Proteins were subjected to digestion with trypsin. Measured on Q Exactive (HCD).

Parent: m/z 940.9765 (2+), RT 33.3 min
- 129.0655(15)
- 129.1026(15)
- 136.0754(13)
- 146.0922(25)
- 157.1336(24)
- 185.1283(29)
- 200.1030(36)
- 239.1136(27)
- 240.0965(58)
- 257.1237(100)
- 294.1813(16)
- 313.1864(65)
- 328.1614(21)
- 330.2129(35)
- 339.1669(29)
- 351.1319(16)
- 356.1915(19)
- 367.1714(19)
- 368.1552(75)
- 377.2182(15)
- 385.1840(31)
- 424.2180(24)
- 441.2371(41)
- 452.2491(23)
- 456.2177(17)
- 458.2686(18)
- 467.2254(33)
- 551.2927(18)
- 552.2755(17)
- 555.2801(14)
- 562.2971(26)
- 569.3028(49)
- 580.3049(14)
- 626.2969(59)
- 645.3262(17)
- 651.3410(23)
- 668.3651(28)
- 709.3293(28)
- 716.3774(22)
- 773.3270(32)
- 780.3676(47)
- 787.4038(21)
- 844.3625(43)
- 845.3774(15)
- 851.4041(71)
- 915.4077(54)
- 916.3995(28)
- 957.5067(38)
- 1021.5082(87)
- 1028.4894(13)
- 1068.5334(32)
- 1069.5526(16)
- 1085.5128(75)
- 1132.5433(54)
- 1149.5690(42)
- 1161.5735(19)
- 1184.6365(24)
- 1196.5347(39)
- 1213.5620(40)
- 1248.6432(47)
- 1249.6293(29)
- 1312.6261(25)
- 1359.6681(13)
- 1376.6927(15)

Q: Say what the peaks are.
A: 129.1026 [y1-H2O], 157.1336 [a2], 185.1283 [b2], 294.1813 [y2], 313.1864 [b3], 328.1614 [internal AQQ], 356.1915 [internal QQV], 377.2182 [y3-CH4SO], 385.1840 [internal QQQ], 424.2180 [b4-NH3], 441.2371 [b4], 456.2177 [internal AQQQ], 551.2927 [b5-H2O], 552.2755 [b5-NH3], 562.2971 [y5-CH4SO], 569.3028 [b5], 626.2969 [y5], 651.3410 [b6-NH3], 668.3651 [b6], 709.3293 [y6-CH4SO], 773.3270 [y6], 780.3676 [y7-CH4SO], 844.3625 [y7], 851.4041 [y8-CH4SO], 915.4077 [y8], 1021.5082 [y10-CH4SO], 1028.4894 [y9], 1085.5128 [y10], 1149.5690 [y11-CH4SO], 1196.5347 [y11-NH3], 1213.5620 [y11], 1248.6432 [y12-CH4SO], 1312.6261 [y12], 1376.6927 [y13-CH4SO]

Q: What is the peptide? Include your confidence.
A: LAQQQVQGLAAM[Oxidation]GQM[Oxidation]FK - 99%

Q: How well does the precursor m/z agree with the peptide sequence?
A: The error is +5.3 ppm relative to the theoretical m/z of 940.9715.

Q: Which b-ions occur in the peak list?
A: b2, b3, b4, b5 and b6.

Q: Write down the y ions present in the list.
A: y2, y5, y6, y7, y8, y9, y10, y11 and y12.